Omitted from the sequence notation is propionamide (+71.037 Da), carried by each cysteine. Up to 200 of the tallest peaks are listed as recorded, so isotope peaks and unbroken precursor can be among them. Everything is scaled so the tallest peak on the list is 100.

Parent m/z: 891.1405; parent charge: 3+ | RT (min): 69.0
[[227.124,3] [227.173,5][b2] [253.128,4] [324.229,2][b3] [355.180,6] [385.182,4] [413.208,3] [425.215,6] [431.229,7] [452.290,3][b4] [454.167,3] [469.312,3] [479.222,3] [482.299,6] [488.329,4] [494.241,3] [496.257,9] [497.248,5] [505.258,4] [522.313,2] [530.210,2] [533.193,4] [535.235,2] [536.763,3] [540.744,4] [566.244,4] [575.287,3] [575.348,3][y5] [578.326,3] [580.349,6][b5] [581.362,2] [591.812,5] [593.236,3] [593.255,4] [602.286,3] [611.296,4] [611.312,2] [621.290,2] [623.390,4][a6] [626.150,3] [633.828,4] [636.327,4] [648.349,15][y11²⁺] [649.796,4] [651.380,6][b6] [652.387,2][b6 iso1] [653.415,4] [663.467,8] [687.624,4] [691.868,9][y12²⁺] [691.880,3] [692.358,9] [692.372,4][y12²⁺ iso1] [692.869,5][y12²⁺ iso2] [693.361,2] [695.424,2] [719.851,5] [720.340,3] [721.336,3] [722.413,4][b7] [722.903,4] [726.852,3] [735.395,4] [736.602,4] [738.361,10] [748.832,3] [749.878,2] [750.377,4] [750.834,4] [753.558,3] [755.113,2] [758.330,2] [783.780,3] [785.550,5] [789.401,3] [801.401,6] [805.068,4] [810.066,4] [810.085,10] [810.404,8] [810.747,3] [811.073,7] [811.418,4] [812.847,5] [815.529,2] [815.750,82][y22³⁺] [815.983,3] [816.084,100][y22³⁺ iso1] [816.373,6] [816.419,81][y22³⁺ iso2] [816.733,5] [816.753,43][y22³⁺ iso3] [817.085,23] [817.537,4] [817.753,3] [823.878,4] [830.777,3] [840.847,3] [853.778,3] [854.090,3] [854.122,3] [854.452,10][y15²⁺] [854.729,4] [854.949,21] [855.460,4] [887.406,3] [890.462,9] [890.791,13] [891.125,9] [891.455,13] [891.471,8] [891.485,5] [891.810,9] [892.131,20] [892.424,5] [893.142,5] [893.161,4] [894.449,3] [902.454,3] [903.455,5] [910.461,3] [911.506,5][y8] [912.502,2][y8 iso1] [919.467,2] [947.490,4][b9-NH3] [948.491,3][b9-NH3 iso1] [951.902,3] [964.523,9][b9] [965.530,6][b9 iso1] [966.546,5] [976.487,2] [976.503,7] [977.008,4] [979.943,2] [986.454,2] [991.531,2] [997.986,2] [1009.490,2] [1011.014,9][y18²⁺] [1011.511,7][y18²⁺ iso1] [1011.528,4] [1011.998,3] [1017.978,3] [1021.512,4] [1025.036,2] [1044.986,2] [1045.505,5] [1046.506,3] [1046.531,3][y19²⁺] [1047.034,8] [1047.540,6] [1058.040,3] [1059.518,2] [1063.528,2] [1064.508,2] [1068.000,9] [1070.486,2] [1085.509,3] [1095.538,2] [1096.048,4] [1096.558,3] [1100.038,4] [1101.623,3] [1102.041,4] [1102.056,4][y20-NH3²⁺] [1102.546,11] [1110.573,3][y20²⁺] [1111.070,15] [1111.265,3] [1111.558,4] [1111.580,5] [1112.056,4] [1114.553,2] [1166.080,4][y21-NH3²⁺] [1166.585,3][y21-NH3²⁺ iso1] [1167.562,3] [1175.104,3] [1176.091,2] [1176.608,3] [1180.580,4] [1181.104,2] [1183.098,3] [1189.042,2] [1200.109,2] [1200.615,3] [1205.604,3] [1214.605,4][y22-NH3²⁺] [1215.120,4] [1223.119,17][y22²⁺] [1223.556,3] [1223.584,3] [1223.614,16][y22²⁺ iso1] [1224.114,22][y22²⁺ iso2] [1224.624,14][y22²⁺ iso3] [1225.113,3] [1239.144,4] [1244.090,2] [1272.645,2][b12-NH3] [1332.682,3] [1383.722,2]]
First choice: LLPQQAANQPLDSPLCHQASLLSR
ID confidence: 0.90
Runners-up: none in contention
PTMs: only the fixed ones; Elemental formula: C115H191N35O36S; Calculated monoisotopic mass: 2670.3912 Da; Intensity explained: 42%; Precursor neutral mass: 2670.400 Da; Order taken from the database: N8-Q9, P10-D12, P14-C16, H17-A19, S20-R24

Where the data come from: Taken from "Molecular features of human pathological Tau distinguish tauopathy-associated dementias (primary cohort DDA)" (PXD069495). Material from Homo sapiens was analysed. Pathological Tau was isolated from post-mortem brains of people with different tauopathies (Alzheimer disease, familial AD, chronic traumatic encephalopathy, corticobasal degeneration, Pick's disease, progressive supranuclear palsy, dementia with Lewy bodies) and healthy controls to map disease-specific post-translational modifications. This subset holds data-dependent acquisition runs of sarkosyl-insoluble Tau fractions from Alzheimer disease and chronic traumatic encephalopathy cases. Sample details: material: cerebral cortex; clinical group: Alzheimer disease; extract: sarkosyl-insoluble fraction. Digestion of the proteins employed trypsin. Mass spectrometer: timsTOF Pro.